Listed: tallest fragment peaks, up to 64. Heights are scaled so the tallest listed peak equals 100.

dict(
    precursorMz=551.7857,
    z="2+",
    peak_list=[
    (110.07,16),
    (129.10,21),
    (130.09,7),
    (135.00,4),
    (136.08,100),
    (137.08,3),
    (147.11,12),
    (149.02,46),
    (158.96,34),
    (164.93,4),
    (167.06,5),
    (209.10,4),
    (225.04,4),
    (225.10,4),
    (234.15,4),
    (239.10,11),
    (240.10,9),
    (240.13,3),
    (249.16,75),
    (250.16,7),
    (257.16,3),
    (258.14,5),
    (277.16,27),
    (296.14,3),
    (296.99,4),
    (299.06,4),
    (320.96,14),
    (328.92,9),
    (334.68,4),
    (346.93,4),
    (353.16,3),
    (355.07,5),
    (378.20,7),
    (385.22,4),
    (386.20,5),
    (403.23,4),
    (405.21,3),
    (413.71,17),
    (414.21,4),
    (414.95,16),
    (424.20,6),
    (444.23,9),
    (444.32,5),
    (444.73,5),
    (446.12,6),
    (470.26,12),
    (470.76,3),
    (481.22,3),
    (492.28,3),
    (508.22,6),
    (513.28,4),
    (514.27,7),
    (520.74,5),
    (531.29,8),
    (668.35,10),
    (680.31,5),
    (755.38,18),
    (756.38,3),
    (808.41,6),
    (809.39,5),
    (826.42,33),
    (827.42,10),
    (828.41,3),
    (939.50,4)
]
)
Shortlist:
1. EM[Oxidation]ASHKQKK [confident, 99%]
Mods: oxidation on M2
Chemical formula: C45H79N15O15S
Precursor error: -2.9 ppm
Intensity explained: 43%
Backbone bonds with an ion: 6 of 8
Precursor neutral mass: 1101.557 Da
Assigned peaks: 147.11 y1, 403.23 y3, 531.29 y4, 668.35 y5, 334.68 y5(2+), 755.38 y6, 378.20 y6(2+), 826.42 y7, 413.71 y7(2+), 277.16 b2, 129.10 y1-H2O, 257.16 y2-H2O, 258.14 y2-NH3, 385.22 y3-H2O, 386.20 y3-NH3, 513.28 y4-H2O, 514.27 y4-NH3, 808.41 y7-H2O, 249.16 a2, 110.07 immonium H, 756.38 y6+i, 827.42 y7+i

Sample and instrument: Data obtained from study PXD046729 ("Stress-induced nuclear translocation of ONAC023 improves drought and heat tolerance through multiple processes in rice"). Source species: Oryza sativa. Sample details: strain: Zhonghua 11 (japonica); material: seedlings; extract: anti-FLAG immunoprecipitation, in-gel trypsin digest. Instrument used: LTQ Orbitrap Velos. Fragment tolerance: 0.5 m/z.